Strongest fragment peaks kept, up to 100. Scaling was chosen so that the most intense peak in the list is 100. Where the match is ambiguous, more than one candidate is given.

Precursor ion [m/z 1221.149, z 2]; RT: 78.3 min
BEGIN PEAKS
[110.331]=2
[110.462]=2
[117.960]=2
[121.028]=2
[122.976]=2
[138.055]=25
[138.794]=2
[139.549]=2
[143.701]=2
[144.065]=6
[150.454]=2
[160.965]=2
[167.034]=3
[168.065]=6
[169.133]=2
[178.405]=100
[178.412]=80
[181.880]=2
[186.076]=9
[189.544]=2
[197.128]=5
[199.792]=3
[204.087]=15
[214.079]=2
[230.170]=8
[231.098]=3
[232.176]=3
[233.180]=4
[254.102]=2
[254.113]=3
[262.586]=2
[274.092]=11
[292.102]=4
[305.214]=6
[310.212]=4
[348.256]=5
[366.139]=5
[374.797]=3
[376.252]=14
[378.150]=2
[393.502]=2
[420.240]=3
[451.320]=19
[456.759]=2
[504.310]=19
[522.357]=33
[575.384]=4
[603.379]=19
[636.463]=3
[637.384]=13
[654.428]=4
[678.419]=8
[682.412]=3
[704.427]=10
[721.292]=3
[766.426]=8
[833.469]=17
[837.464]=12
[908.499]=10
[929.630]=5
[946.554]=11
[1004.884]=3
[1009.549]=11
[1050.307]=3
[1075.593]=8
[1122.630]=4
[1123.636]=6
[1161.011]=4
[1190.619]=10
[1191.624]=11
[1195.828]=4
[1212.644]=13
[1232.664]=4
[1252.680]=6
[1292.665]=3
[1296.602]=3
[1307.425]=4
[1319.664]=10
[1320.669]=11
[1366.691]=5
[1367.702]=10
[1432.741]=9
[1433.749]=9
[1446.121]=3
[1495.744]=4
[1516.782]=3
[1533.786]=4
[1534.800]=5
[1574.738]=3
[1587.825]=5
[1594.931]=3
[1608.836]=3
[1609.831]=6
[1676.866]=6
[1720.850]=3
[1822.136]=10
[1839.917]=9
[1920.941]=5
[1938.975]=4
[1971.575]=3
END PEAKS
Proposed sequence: [TMTpro]-AQVTELEDELTAAEDAK[TMTpro]
How sure: 99%
Competing matches: none close
Elemental formula: C92[13C]14H175N21[15N]4O39
Theoretical neutral mass: 2440.2830 Da
Explained intensity: 41%
Protein match: Myosin-14 (MYH14, Q7Z406)
Neutral mass: 2440.283 Da
Annotated peaks: 305.214 whole tag, 348.256 a1, 376.252 b1, 451.320 y1, 504.310 b2, 522.357 y2, 575.384 a3, 603.379 b3, 637.384 y3, 704.427 b4, 766.426 y4, 833.469 b5, 837.464 y5, 908.499 y6, 946.554 b6, 1009.549 y7, 1075.593 b7, 1122.630 y8, 1190.619 b8, 1191.624 b8 iso1, 1212.644 precursor-NH3^2+, 1319.664 b9, 1320.669 b9 iso1, 1366.691 y10, 1432.741 b10, 1433.749 b10 iso1, 1495.744 y11, 1516.782 b11-NH3, 1533.786 b11, 1534.800 b11 iso1, 1608.836 y12, 1609.831 y12 iso1, 1720.850 y13-NH3

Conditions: The sample material stems from Homo sapiens. Sample details: strain: HCT116; material: cell lysate; extract: soluble fraction after 48-58 °C heat gradient; multiplexed treatments: water control, O-acetyl-ADP-ribose, ADP-ribose, nicotinamide, NAD, AMP (1 mM each). The sample was digested using trypsin. Which instrument and fragmentation? Orbitrap Fusion Lumos and HCD.